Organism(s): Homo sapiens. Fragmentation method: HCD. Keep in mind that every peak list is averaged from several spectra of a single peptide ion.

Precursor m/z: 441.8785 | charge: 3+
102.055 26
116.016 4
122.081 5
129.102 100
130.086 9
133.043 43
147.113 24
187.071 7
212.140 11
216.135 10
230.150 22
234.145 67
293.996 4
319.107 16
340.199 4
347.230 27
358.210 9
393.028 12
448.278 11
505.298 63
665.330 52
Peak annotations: 129.102: y1-H2O; 234.145: y2; 505.298: y5; 665.330: y6; 133.043: imm C(cam); 347.230: y3; 102.055: imm E; 147.113: y1; 230.150: b2; 319.107: internal C(cam)GT; 212.140: b2-H2O; 448.278: y4; 216.135: y2-H2O; 358.210: b3; 130.086: y1-NH3; 187.071: internal GE; 340.199: b3-H2O
Peptide: TKQDGEC(cam)GTLSK - secure, 99%
Modified residues: carbamidomethylation on C7; Protein: Filaggrin-2 (FLG2, Q5D862); Location: 19-30; Protein's organism: Homo sapiens